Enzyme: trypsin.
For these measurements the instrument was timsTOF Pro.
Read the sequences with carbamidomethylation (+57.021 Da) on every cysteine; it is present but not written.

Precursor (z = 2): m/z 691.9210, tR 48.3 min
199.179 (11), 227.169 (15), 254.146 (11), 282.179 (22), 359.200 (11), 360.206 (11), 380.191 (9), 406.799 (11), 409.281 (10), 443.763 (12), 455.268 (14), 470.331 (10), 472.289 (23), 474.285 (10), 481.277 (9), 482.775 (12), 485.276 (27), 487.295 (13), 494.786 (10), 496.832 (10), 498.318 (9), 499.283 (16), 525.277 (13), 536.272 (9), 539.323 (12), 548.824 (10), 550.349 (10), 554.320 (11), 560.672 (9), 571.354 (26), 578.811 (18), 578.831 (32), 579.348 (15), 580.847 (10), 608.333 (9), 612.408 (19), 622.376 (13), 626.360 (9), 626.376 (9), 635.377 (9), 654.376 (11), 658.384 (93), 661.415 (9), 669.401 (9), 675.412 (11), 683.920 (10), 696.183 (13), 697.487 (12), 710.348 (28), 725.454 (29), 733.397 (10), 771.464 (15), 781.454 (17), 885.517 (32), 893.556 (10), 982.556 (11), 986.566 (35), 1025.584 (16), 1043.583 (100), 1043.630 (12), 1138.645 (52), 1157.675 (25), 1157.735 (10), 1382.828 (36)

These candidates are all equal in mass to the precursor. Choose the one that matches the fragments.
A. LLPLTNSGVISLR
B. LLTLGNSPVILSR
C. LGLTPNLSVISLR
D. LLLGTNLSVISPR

Option D: LLLGTNLSVISPR.

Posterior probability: 99%
What each peak is: y3+ +SPR = 359.200 | y4+ +I = 472.289 | y5+ +V = 571.354 | y6+ +S = 658.384 | y7+ +L = 771.464 | y8+ +N = 885.517 | y9+ +T = 986.566 | y10+ +G = 1043.583 | y11++ +L = 578.831 | y12++ +L = 635.377 | b7+ = 725.454 | y4-NH3+ = 455.268 | y5-NH3+ = 554.320 | y9-NH3++ = 485.276 | y10-H2O+ = 1025.584 | y11-H2O+ = 1138.645 | y12-H2O++ = 626.376 | b9-H2O+ = 893.556 | a2+ = 199.179 | precursor+ = 1382.828